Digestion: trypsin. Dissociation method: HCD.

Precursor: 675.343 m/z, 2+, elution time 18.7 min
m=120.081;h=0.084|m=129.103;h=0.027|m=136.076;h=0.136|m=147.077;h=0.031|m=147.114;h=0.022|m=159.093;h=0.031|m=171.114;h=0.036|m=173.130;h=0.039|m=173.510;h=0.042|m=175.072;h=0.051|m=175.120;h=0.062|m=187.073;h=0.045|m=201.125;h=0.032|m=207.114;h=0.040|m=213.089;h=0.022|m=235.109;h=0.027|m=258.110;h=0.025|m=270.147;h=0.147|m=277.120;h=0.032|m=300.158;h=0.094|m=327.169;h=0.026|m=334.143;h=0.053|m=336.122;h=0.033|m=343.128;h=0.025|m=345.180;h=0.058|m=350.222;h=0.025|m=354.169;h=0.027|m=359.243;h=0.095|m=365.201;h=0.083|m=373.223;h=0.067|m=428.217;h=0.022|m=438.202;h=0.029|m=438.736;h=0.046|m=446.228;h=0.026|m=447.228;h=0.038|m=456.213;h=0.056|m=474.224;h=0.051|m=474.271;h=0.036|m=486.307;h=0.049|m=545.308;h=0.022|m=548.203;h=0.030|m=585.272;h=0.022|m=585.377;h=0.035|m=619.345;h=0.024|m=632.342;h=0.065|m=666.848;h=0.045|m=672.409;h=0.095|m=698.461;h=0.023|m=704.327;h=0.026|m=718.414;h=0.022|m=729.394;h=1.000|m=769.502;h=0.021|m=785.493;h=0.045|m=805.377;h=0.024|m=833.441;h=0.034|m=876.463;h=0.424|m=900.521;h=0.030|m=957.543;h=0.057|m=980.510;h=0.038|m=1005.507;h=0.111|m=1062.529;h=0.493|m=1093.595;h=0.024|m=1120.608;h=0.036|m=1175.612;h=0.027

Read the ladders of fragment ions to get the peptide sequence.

Neutral mass 1348.671 Da (precursor m/z 675.343, 2+).

y ions read from the C-terminal end; the starting point is water plus a proton (19.018):
y1 175.120: +156.102 = R
y3 359.243: +184.123 = a gap that may be A + L/I (this step gives no order)
y4 474.271: +115.028 = D
y5 545.308: +71.037 = A
y6 632.342: +87.034 = S
y7 729.394: +97.052 = P
y8 876.463: +147.069 = F
y9 1005.507: +129.044 = E
y10 1062.529: +57.022 = G
y11 1175.612: +113.083 = L/I
From the last y ion to the whole peptide (MH+): 174.07 = tentatively S + S

The b series is read from the N-terminus and starts from a proton (1.007):
b2 175.072: +174.065 = tentatively S + S
b4 345.180: +170.108 = a gap that may be A + V, or G + L/I (this step gives no order)
b5 474.224: +129.044 = E
b 805.377: +331.153 = residues not identified by this step

These steps get as far as [174.065]LGEFPSAD[184.123]R, leaving the gaps open. Read L as L or I.

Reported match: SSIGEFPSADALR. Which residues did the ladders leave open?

SS weighs 174.064, for the gap of 174.065.
AL weighs 184.121, for the gap of 184.123.
Peptide mass: 1348.662 Da (calculated).

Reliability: 99%
Ions assigned: imm. F = 120.08, a2 = 147.08, internal IG = 171.11, internal SI-CO = 173.13, b2 = 175.07, y1 = 175.12, internal GE = 187.07, internal SI = 201.13, internal ADA = 258.11, b3-H2O = 270.15, internal EF = 277.12, internal IGE = 300.16, b4-H2O = 327.17, internal GEF = 334.14, b4 = 345.18, y3 = 359.24, y7^2 = 365.20, y8^2 = 438.74, a5 = 446.23, internal IGEF = 447.23, b5-H2O = 456.21, b5 = 474.22, y4 = 474.27, y5 = 545.31, y6 = 632.34, y7 = 729.39, b8 = 805.38, y8 = 876.46, y9 = 1005.51, y10 = 1062.53, y11 = 1175.61